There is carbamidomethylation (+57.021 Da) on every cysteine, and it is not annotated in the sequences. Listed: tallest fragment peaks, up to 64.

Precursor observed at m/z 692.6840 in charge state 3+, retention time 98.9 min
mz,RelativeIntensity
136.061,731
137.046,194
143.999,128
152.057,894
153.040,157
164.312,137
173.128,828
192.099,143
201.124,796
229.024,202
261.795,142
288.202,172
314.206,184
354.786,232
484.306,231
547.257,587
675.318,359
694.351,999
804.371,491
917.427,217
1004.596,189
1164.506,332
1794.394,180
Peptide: TVLVALDTVSCLEQGNNSR (90%)
Modified residues: only the fixed ones
Chemical formula: C85H146N26O32S
Theoretical neutral mass: 2075.0317 Da
Mass error: -0.7 ppm
Share of listed intensity explained: 47%
Backbone bonds with an ion: 8 of 18
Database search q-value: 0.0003
Matched peaks: {"173.128": "a2", "201.124": "b2", "314.206": "b3", "484.306": "b5", "547.257": "y5", "675.318": "y6", "804.371": "y7", "917.427": "y8", "1164.506": "y10"}

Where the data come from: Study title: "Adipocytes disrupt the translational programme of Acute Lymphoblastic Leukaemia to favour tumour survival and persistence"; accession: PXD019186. Taxonomy: Homo sapiens. Conditions of this sample: strain: Nalm-6; material: leukaemia cells isolated from co-culture; health: acute lymphoblastic leukaemia; medium: RPMI 1640 with 10% FBS; extract: phosphopeptides (TiO2 enrichment). The protease used was trypsin. The spectra come from Q Exactive, and fragmentation was by HCD.